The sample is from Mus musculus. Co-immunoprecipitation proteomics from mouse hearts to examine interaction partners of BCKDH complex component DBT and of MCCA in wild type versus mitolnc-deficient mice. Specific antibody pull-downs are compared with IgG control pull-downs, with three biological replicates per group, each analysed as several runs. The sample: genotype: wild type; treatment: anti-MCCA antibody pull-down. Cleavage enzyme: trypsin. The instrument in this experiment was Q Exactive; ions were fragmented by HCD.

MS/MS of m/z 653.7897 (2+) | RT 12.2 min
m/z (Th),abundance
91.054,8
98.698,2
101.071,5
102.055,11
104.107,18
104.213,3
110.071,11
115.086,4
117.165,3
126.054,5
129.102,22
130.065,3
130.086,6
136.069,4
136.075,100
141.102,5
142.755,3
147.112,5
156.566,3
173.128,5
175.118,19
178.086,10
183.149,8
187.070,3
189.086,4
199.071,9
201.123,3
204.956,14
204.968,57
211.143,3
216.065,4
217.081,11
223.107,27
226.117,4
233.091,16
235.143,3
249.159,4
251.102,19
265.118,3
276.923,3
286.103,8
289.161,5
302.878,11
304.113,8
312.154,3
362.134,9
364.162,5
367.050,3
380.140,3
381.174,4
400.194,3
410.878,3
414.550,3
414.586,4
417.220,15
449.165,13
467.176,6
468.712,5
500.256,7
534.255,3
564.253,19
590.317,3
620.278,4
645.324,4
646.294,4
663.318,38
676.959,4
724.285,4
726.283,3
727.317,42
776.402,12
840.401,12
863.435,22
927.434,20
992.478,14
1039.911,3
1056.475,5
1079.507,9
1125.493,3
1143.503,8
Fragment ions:
m/z 175.118: y1 +R
m/z 289.161: y2 +N
m/z 417.220: y3 +Q
m/z 564.253: y4 +M[Oxidation]
m/z 727.317: y5 +Y
m/z 364.162: y5(2+)
m/z 840.401: y6 +I
m/z 927.434: y7 +S
m/z 1056.475: y8 +Q[Deamidated]
m/z 1143.503: y9 +S
m/z 251.102: b2 +YS
m/z 380.140: b3 +Q[Deamidated]
m/z 467.176: b4 +S
m/z 400.194: y3-17
m/z 500.256: y4-64
m/z 663.318: y5-64
m/z 776.402: y6-64
m/z 863.435: y7-64
m/z 992.478: y8-64
m/z 1079.507: y9-64
m/z 1125.493: y9-18
m/z 233.091: b2-18
m/z 362.134: b3-18
m/z 449.165: b4-18
m/z 223.107: a2
m/z 173.128: int. SI-28
m/z 189.086: int. SQ[Deamidated]-28
m/z 199.071: int. SQ[Deamidated]-18
m/z 201.123: int. SI
m/z 217.081: int. SQ[Deamidated]
m/z 286.103: int. SQ[Deamidated]S-18
m/z 304.113: int. SQ[Deamidated]S
m/z 101.071: immonium Q
m/z 136.075: immonium Y
Candidate: YSQ[Deamidated]SIYM[Oxidation]QNR
Certainty: firm, 99%
Not ruled out: none
Modifications: deamidation on Q3 and oxidation on M7 | Chemical formula: C55H83N15O20S | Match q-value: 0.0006 | From protein: Plakophilin-2 (Pkp2, Q9CQ73) | Position in protein: 540-549 | Taxon: Mus musculus | Residues whose order the peaks leave open: none